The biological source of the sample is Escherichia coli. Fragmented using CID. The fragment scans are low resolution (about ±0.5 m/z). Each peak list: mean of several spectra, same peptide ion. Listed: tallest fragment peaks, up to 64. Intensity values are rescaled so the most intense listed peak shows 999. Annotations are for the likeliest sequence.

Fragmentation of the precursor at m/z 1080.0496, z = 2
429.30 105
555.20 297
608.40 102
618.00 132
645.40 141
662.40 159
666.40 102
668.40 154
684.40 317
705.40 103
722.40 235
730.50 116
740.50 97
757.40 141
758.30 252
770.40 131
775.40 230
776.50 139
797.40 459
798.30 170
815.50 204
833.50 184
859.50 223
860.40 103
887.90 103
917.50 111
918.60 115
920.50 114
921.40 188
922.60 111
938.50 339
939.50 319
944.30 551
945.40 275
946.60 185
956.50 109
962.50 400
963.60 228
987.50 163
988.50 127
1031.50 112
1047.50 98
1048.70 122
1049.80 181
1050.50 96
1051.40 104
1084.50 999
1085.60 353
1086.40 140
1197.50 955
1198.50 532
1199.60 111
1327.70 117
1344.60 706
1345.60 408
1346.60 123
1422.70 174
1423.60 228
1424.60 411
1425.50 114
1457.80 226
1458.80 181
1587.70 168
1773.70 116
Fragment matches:
y5 608.40
y6 722.40
y7 859.50
y9 987.50
y10 1084.50
y11 1197.50
y12 1344.60
y13 1457.80
b7 815.50
b8 962.50
y6-17 705.40
y12-17 1327.70
b5-18 555.20
b6-18 684.40
b7-18 797.40
b7-18+i 798.30
y7+i 860.40
b8+i 963.60
y9+i 988.50
y10+i 1085.60
y11+i 1198.50
y12+i 1345.60
y13+i 1458.80
First choice: ESGIWELFIPGAHNGQLYK, 0.90
Calculated monoisotopic mass: 2158.0847 Da
Intensity explained: 52%
Protein match: 1,4-alpha-glucan branching enzyme GlgB (glgB, P07762)
Residues: 171-189
Organism: Escherichia coli
Order not shown by the fragments: E1-E6, G11-A12, G15-K19